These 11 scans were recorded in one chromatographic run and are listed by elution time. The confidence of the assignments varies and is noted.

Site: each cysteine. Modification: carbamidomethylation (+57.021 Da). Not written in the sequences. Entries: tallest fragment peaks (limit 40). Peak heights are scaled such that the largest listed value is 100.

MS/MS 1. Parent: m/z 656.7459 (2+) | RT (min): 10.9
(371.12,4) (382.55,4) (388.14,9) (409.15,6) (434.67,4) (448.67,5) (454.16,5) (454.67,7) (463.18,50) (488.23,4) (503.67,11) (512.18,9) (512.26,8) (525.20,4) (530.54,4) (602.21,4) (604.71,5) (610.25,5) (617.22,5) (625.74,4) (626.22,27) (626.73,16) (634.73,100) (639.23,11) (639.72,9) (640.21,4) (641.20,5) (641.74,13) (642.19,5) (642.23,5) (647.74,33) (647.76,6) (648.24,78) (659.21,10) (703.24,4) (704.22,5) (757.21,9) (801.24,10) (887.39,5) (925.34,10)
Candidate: no confident match

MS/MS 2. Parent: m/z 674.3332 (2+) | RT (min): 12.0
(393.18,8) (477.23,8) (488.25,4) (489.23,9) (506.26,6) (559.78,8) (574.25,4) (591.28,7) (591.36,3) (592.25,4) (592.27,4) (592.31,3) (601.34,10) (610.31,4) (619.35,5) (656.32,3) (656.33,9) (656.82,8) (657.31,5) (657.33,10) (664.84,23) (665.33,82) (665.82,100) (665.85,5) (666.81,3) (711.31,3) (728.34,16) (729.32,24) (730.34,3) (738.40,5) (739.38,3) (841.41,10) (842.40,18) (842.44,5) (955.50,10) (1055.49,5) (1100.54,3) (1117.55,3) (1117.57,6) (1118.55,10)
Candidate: QTYLLHDSNQ[Deamidated]K
Estimated confidence: 75%
Could also be: QTYLLHDSN[Deamidated]QK, 25%
Peak annotations, assuming the first: 393.18 (b3), 477.23 (y4), 488.25 (b4-18), 489.23 (b4-17), 506.26 (b4), 559.78 (y9^2+), 574.25 (y5-18), 591.36 (a5), 592.25 (y5), 592.27 (b10-18^2+), 601.34 (b5-18), 610.31 (y10^2+), 619.35 (b5), 665.33 (precursor-18^2+), 665.82 (precursor-17^2+), 711.31 (y6-18), 729.32 (y6), 738.40 (b6-18), 739.38 (b6-17), 842.40 (y7), 955.50 (y8), 1055.49 (b9-17), 1100.54 (y9-18), 1118.55 (y9)

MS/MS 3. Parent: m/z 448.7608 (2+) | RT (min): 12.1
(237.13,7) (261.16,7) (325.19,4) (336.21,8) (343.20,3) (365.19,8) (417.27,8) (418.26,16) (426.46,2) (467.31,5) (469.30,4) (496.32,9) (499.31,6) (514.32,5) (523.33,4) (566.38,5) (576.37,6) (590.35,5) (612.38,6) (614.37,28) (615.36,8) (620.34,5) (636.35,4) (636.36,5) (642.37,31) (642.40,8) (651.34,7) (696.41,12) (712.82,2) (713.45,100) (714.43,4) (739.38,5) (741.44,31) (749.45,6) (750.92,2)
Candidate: FLRPQVH
Estimated confidence: 99%
Mass error: +4.7 ppm
Peak annotations: 261.16 (b2), 325.19 (int. PQV), 365.19 (y3-18), 417.27 (b3), 514.32 (b4), 636.36 (y5), 642.37 (b5), 713.45 (a6), 741.44 (b6), 749.45 (y6)

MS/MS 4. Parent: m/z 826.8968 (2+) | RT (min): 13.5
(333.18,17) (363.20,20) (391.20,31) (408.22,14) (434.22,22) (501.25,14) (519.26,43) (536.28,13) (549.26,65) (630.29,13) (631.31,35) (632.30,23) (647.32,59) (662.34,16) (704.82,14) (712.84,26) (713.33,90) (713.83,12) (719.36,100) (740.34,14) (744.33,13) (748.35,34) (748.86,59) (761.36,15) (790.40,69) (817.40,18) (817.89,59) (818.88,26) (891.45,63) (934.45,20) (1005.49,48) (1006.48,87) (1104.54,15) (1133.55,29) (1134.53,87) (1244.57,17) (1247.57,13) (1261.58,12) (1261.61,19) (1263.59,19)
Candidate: GVAYQQNTAGLDTDAK picked at isotope +1
Estimated confidence: 90%
Peak annotations: 333.18 (y3), 363.20 (a4), 391.20 (b4), 434.22 (y4), 501.25 (b5-18), 519.26 (b5), 549.26 (y5), 630.29 (b6-17), 631.31 (y12^2+), 647.32 (b6), 662.34 (y6), 712.84 (y13^2+), 713.33 (y13^2+ 13C), 719.36 (y7), 744.33 (b7-17), 748.35 (y14^2+), 748.86 (y14^2+ 13C), 761.36 (b7), 790.40 (y8), 817.40 (precursor-18^2+), 817.89 (precursor-17^2+), 891.45 (y9), 1005.49 (y10), 1133.55 (y11), 1244.57 (y12-17), 1261.61 (y12)

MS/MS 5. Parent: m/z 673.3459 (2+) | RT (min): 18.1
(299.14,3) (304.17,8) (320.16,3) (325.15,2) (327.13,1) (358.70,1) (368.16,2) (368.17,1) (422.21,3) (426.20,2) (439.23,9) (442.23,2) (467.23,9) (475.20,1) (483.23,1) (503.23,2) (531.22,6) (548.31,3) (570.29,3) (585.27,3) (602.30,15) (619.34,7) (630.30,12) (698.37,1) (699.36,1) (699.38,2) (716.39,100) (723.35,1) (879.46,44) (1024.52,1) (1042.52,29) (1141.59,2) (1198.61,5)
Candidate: FGVYYPASSVQK
Estimated confidence: 99%
Mass error: +4.3 ppm
Peak annotations: 299.14 (int. YY-28), 304.17 (b3), 320.16 (int. GVY), 327.13 (int. YY), 358.70 (y7^2+), 426.20 (int. VYY), 439.23 (a4), 442.23 (int. PASSV), 467.23 (b4), 483.23 (int. GVYY), 548.31 (y5), 570.29 (int. PASSVQ), 602.30 (a5), 619.34 (y6), 630.30 (b5), 716.39 (y7), 879.46 (y8), 1024.52 (y9-18), 1042.52 (y9), 1141.59 (y10), 1198.61 (y11)

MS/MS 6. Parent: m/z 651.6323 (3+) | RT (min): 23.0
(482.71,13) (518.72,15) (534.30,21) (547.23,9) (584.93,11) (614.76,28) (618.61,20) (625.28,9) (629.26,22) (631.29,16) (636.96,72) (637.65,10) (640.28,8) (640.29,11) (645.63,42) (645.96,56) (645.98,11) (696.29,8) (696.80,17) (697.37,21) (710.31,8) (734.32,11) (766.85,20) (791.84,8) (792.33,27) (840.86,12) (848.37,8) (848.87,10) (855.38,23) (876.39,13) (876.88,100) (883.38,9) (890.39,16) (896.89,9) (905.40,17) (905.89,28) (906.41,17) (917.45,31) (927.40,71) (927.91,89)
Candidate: VTGYAYLTEGYYYPVR plus a calcium ion in place of two protons (+37.947 Da), site not determined
Estimated confidence: 40%
Could also be: something else, 60%
Peak annotations: 534.30 (y4), 584.93 (y14^3+), 618.61 (y15^3+), 645.63 (precursor-18^3+), 645.96 (precursor-17^3+), 697.37 (y5), 766.85 (y12^2+), 848.37 (y13^2+), 848.87 (y13^2+ 13C), 876.88 (y14^2+), 917.45 (y7), 927.40 (y15^2+), 927.91 (y15^2+ 13C)

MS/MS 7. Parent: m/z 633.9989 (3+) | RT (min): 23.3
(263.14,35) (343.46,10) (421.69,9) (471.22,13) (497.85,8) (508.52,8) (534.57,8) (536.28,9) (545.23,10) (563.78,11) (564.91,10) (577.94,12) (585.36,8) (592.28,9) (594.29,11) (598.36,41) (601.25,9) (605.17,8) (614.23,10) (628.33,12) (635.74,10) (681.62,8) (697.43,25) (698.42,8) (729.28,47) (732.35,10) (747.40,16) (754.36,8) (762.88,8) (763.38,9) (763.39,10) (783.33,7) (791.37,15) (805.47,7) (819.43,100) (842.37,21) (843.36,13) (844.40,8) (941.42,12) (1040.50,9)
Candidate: SHSSDSQIVVIENKIPF
Estimated confidence: 90%
Mass error: +0.6 ppm
Peak annotations: 263.14 (y2), 421.69 (b8^2+), 471.22 (b9^2+), 628.33 (precursor-17^3+), 729.28 (b7), 747.40 (y6), 754.36 (b14-17^2+), 762.88 (b14^2+), 763.38 (b14^2+ 13C), 819.43 (b15^2+), 842.37 (b8), 941.42 (b9), 1040.50 (b10)

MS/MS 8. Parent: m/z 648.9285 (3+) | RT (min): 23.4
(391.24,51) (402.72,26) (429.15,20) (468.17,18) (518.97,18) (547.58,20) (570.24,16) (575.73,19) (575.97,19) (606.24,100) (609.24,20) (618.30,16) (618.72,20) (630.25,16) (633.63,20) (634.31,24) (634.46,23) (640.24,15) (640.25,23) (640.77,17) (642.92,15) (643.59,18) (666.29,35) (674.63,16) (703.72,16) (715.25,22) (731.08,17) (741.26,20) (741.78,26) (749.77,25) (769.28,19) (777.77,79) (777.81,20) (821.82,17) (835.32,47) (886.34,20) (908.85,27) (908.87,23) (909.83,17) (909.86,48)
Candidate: GAFDLETTGYADCDPFK + a calcium ion in place of two protons (+37.947 Da) (site open)
Estimated confidence: 40%
Could also be: something else, 60%
Peak annotations: 391.24 (y3), 642.92 (precursor-18^3+), 666.29 (y5), 777.81 (y13^2+), 835.32 (y14^2+), 908.85 (y15^2+)

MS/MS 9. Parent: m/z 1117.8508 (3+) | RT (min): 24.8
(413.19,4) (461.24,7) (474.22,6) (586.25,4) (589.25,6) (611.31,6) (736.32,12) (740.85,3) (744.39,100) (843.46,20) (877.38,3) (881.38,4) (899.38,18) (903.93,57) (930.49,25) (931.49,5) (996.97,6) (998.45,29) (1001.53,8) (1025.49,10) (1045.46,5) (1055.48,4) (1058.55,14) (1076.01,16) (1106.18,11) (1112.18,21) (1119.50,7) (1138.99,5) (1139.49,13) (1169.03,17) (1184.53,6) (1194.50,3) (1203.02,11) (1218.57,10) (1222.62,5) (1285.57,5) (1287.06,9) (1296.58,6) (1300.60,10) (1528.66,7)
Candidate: none found

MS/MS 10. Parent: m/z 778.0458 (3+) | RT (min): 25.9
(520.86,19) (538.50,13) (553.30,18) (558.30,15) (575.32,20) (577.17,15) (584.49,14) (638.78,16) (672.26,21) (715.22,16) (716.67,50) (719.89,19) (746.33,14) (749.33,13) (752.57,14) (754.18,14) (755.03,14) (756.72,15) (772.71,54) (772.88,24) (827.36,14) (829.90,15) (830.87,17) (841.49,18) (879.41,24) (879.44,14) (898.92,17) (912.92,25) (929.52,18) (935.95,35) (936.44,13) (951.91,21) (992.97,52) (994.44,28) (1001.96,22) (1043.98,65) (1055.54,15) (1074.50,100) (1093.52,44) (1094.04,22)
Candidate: AIYNLVDAQYSQSIGYYVVK and a calcium ion in place of two protons (+37.947 Da), position not fixed by the fragments
Estimated confidence: 40%
Could also be: something else, 60%
Peak annotations: 575.32 (b5), 827.36 (b7), 841.49 (y7), 879.41 (y15^2+), 935.95 (y16^2+), 992.97 (y17^2+), 1074.50 (y18^2+)

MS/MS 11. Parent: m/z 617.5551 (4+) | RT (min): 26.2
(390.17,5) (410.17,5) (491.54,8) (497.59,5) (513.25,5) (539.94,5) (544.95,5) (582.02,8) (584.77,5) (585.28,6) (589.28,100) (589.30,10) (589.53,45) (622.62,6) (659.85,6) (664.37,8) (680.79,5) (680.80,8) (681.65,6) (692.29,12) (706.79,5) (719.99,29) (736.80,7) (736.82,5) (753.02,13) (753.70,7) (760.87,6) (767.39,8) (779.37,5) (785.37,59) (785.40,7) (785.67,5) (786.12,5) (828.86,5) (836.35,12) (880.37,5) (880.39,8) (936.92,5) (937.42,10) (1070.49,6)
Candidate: unknown

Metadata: The study covers Pichia kudriavzevii and Pichia kluyveri. Tryptic peptides (200 ng) separated on nanoElute C18 column with 20-min gradient; timsTOF Pro 2, DDA-PASEF, m/z 100–1700, label-free; identification with PEAKS. Sample conditions: material: cells from culture; treatment: mono-culture. The peptides result from digestion with trypsin. The instrument was timsTOF Pro.